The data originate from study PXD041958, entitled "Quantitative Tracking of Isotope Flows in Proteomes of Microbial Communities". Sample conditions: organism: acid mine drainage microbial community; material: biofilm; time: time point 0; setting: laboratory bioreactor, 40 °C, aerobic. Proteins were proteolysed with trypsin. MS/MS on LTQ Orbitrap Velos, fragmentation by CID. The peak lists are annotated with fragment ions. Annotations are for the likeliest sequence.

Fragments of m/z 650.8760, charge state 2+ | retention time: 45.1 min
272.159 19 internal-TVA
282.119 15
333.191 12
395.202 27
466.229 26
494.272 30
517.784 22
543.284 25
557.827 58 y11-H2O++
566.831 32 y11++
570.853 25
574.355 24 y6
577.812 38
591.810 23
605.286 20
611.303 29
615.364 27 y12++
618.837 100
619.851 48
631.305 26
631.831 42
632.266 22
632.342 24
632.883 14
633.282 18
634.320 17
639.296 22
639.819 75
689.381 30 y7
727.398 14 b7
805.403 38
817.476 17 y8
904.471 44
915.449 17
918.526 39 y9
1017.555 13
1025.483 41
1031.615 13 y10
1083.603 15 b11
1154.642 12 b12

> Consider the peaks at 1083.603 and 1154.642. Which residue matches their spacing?
The distance between the peaks is 71.039, which fits the residue mass of alanine (A), 71.037.

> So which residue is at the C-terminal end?
Lysine (K)

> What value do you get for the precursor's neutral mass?
From (m/z − 1.00728) × 2 we get 1299.737 Da.

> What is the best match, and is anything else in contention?
APTITKDGVTVAK (high, 99%)

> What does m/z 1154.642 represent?
Peak m/z 1154.642 -> b12: the first 12 residues (APTITKDGVTVA), charge 1+.